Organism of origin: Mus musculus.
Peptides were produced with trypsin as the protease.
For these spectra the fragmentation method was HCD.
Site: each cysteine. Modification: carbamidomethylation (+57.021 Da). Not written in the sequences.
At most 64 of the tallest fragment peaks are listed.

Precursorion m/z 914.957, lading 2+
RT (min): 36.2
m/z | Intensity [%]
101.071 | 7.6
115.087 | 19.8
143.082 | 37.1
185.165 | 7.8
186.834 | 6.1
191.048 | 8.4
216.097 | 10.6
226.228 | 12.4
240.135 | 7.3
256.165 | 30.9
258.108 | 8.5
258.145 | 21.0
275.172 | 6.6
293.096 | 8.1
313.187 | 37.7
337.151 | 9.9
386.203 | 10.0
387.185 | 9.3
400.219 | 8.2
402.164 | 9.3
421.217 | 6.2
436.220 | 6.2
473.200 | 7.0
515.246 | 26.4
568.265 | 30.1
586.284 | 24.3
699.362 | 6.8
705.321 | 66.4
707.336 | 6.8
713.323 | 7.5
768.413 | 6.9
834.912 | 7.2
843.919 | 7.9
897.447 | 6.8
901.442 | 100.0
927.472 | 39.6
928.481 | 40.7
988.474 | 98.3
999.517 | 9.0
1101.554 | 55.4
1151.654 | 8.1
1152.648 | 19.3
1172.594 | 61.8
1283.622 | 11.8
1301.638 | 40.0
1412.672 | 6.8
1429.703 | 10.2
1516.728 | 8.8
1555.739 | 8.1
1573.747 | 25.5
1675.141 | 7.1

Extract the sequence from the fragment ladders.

A neutral mass of 1827.899 Da follows from the precursor at m/z 914.957 with charge 2+.

In the y series, reading runs from the C-terminus and begins at water plus a proton (19.018):
y? 568.265: +549.247 = an unresolved gap
y? 705.321: +137.056 = H
y? 901.442: +196.121 = a gap that fits P + V (order open)
y? 988.474: +87.032 = S
y? 1101.554: +113.080 = L/I
y? 1172.594: +71.040 = A
y? 1301.638: +129.044 = E
y? 1429.703: +128.065 = Q
y? 1516.728: +87.025 = S
y? 1573.747: +57.019 = G
Delta mass, final y ion to intact peptide (MH+): 255.16 = a gap that fits R + V (order open)

Here is the b series, read from the N-terminus and starting from a proton (1.007):
b? 143.082: +142.075 = a gap consistent with A + A
b? 256.165: +113.083 = L/I
b? 313.187: +57.022 = G
b? 400.219: +87.032 = S
b? 928.481: +528.262 = an unresolved gap

Result: [gap 142.075]LGSQEALS[gap 196.121]H[gap 549.247], incomplete where a mass is shown. Mass does not tell L from I, so L stands for either.

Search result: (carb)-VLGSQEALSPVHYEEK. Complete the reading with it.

142.075 Da is (carb)-V, whose residues add up to 142.074.
196.121 Da is PV, whose residues add up to 196.121.
549.247 Da is YEEK, whose residues add up to 549.243.
Whole peptide: calculated 1827.900 Da, measured 1827.899.

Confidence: probable, 90%
Peak labels: {"immonium Q": 101.071, "a_1": 115.087, "b_1": 143.082, "internal SQ": 216.097, "b_2": 256.165, "internal QE": 258.108, "y_2-H2O": 258.145, "b_3": 313.187, "internal LGSQ": 386.203, "y_3-H2O": 387.185, "b_4": 400.219, "internal GSQE": 402.164, "internal SPVH": 421.217, "y_4": 568.265, "y_5": 705.321, "y_15-H2O^2+": 834.912, "y_15^2+": 843.919, "y_7": 901.442, "b_9": 928.481, "y_8": 988.474, "y_9": 1101.554, "y_10": 1172.594, "y_11-H2O": 1283.622, "y_11": 1301.638, "y_12-NH3": 1412.672, "y_12": 1429.703, "y_13": 1516.728, "y_14-H2O": 1555.739, "y_14": 1573.747}